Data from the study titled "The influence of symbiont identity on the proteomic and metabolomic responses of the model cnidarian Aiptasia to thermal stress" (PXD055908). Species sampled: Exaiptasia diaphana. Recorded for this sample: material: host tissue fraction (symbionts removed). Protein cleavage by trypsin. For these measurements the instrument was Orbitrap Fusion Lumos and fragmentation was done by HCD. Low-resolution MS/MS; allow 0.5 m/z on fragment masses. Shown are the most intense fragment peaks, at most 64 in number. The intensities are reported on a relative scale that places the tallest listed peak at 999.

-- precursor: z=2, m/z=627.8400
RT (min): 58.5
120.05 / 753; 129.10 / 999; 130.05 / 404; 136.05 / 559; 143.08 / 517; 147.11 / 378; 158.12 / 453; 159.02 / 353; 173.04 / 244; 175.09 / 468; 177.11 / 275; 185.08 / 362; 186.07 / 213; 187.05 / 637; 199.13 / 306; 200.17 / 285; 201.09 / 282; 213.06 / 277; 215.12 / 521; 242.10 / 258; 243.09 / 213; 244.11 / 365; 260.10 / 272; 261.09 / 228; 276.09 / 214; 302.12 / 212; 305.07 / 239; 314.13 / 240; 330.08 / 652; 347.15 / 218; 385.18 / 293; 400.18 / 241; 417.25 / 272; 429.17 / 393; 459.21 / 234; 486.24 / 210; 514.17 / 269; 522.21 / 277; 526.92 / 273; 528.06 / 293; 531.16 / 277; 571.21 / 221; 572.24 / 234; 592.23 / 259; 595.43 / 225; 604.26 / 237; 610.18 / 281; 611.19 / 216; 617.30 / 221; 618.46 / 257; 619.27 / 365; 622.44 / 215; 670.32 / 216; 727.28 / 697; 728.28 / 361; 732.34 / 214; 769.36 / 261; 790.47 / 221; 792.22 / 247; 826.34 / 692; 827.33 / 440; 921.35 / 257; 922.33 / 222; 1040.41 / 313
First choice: DVDVVVGE[+57.0215]PLR (70%); or something else (30%)
Peak identities: 175.09: y1; 187.05: a2; 215.12: b2; 302.12: a3; 330.08: b3; 385.18: y3; 429.17: b4; 528.06: b5; 571.21: y4; 727.28: y6; 728.28: y6+i; 826.34: y7; 827.33: y7+i; 1040.41: y9